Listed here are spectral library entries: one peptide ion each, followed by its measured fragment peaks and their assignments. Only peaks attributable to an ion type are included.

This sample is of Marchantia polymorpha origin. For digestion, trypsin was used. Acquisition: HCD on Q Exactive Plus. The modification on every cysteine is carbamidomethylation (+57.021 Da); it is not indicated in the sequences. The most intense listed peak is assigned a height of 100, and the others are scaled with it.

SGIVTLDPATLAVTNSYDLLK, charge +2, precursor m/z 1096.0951
129.102,5 = y1-H2O+;
130.086,4 = y1-NH3+;
136.075,9 = Y immonium;
147.112,9 = y1+;
185.128,5 = internal-LA;
201.122,12 = internal-VT;
258.144,67 = b3+;
260.195,4 = y2+;
329.217,8 = a4+;
330.165,6 = internal-TLD;
339.201,3 = b4-H2O+;
357.212,30 = b4+;
383.230,4 = internal-PATL;
429.234,14 = internal-VTLD;
440.249,26 = b5-H2O+;
454.267,19 = internal-PATLA;
458.260,25 = b5+;
488.306,5 = y4+;
553.331,26 = b6-H2O+;
571.342,9 = b6+;
651.371,5 = y5+;
668.355,10 = b7-H2O+;
686.367,16 = b7+;
744.406,6 = y14-H2O++;
753.409,3 = y14++;
753.918,4 = y14++ iso1;
783.425,4 = b8+;
852.437,6 = y7+;
953.490,23 = y8+;
1052.561,17 = y9+;
1123.597,26 = y10+;
1408.750,5 = y13+;
1505.817,100 = y14+;
1620.842,47 = y15+;
1733.928,15 = y16+
Certainty: secure

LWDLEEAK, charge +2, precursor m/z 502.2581
102.055,16 = E immonium;
129.102,41 = y1-H2O+;
130.086,26 = y1-NH3+;
147.113,41 = y1+;
159.092,22 = W immonium;
201.123,20 = y2-NH3+;
218.150,34 = y2+;
272.176,52 = a2+;
300.169,20 = b2+;
329.183,9 = y3-H2O+;
330.129,7 = internal-EEA;
347.192,12 = y3+;
358.158,9 = internal-DLE;
415.200,7 = b3+;
437.198,8 = y7-NH3++;
458.225,5 = y4-H2O+;
476.236,8 = y4+;
487.204,15 = internal-DLEE;
589.320,25 = y5+;
704.345,100 = y6+;
890.424,46 = y7+
Certainty: secure

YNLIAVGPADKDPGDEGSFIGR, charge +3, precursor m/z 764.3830
120.081,5 = F immonium;
127.086,7 = internal-GP-CO;
136.075,43 = Y immonium;
143.118,6 = internal-AV-CO;
155.081,5 = internal-GP;
171.112,5 = internal-AV;
175.119,5 = y1+;
185.128,4 = internal-IA;
199.181,6 = internal-LI-CO;
200.139,4 = internal-NL-CO;
226.118,13 = internal-GPA;
227.176,4 = internal-LI;
228.134,9 = internal-NL;
232.140,7 = y2+;
244.129,7 = internal-DK;
250.118,7 = a2+;
261.086,11 = b2-NH3+;
278.113,100 = b2+;
284.123,4 = internal-PAD;
298.211,3 = internal-LIA;
325.187,4 = internal-AVGP;
341.145,13 = internal-GPAD;
341.216,8 = internal-NLI;
345.225,3 = y3+;
359.155,3 = internal-DKD;
363.202,3 = a3+;
373.185,5 = b3-H2O+;
391.197,53 = b3+;
476.284,4 = a4+;
487.257,3 = b4-NH3+;
492.291,4 = y4+;
504.283,6 = b4+;
509.234,4 = y10-NH3++;
517.748,12 = y10++;
527.246,9 = internal-PADKD;
558.287,4 = b5-NH3+;
566.261,7 = y11-H2O++;
636.344,15 = y6+;
639.308,6 = y12++;
657.357,3 = b6-NH3+;
696.819,5 = y13++;
780.867,31 = y15++;
800.369,7 = y16-H2O++;
809.377,85 = y16++;
858.912,41 = y17++;
880.415,5 = y8+;
885.420,3 = y18-H2O++;
894.430,73 = y18++;
937.437,7 = y9+;
950.970,29 = y19++;
1007.515,16 = y20++;
1034.488,81 = y10+;
1064.533,4 = y21++;
1149.514,19 = y11+;
1277.606,6 = y12+;
1392.630,3 = y13+
Certainty: secure

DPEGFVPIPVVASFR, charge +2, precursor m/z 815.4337
102.055,4 = E immonium;
120.080,7 = F immonium;
175.118,5 = y1+;
185.091,4 = a2+;
187.070,5 = internal-EG;
197.128,2 = internal-VP;
199.106,2 = internal-PE-CO;
211.141,3 = internal-PI;
213.086,7 = b2+;
227.102,8 = internal-PE;
284.123,2 = internal-PEG;
324.116,1 = b3-H2O+;
342.127,6 = b3+;
367.231,2 = internal-PVVA;
388.224,2 = y7++;
399.148,12 = b4+;
518.221,15 = a5+;
546.216,29 = b5+;
627.273,2 = b6-H2O+;
645.286,19 = b6+;
775.442,12 = y7+;
985.577,100 = y9+;
1084.645,18 = y10+;
1231.703,4 = y11+;
1288.737,10 = y12+
Certainty: secure

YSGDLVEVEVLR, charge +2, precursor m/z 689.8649
102.055,2 = E immonium;
136.075,100 = Y immonium;
175.119,16 = y1+;
185.164,4 = internal-LV-CO;
201.123,5 = internal-DL-CO;
213.158,4 = internal-LV;
223.107,39 = a2+;
229.118,6 = internal-DL;
233.092,6 = b2-H2O+;
251.102,27 = b2+;
260.087,15 = internal-SGD;
286.139,7 = internal-GDL;
288.203,4 = y2+;
290.113,9 = b3-H2O+;
308.124,3 = b3+;
328.187,2 = internal-DLV;
342.201,2 = internal-LVE;
373.171,13 = internal-SGDL;
387.270,9 = y3+;
405.138,4 = b4-H2O+;
423.150,25 = b4+;
457.227,2 = internal-DLVE;
508.240,13 = a5+;
516.313,16 = y4+;
518.224,4 = b5-H2O+;
536.234,8 = b5+;
607.305,3 = a6+;
615.381,26 = y5+;
617.290,3 = b6-H2O+;
635.305,3 = b6+;
680.854,3 = p-H2O++;
726.418,6 = y6-H2O+;
744.423,87 = y6+;
843.491,69 = y7+;
956.577,29 = y8+;
1071.599,12 = y9+;
1128.623,50 = y10+;
1215.656,28 = y11+
Certainty: secure

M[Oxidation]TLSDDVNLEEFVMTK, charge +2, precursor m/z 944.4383
102.055,4 = E immonium;
104.053,5 = M immonium;
120.081,14 = F immonium;
129.102,10 = y1-H2O+;
130.086,7 = y1-NH3+;
147.112,16 = y1+;
185.092,9 = b2-CH4SO+;
187.143,4 = internal-TL-CO;
197.128,7 = internal-TL-H2O;
201.123,6 = internal-LS;
215.138,9 = internal-TL;
221.094,22 = a2+;
228.134,4 = internal-NL;
231.078,13 = b2-H2O+;
243.133,6 = internal-LE;
248.160,22 = y2+;
249.090,100 = b2+;
259.091,9 = internal-EE;
277.118,4 = internal-EF;
298.175,5 = b3-CH4SO+;
334.177,5 = a3+;
344.162,11 = b3-H2O+;
354.166,4 = internal-LEE-H2O;
362.172,40 = b3+;
372.176,6 = internal-LEE;
379.201,37 = y3+;
385.207,4 = b4-CH4SO+;
449.205,8 = b4+;
478.268,18 = y4+;
564.231,5 = b5+;
625.337,19 = y5+;
661.246,5 = b6-H2O+;
679.256,7 = b6+;
754.379,17 = y6+;
760.310,7 = b7-H2O+;
865.412,4 = y7-H2O+;
883.421,24 = y7+;
935.433,7 = p-H2O++;
996.510,14 = y8+;
1093.513,6 = y9-NH3+;
1110.549,43 = y9+;
1209.623,15 = y10+;
1324.649,17 = y11+;
1439.670,28 = y12+;
1508.679,6 = y13-H2O+;
1526.701,59 = y13+;
1639.791,20 = y14+
Certainty: secure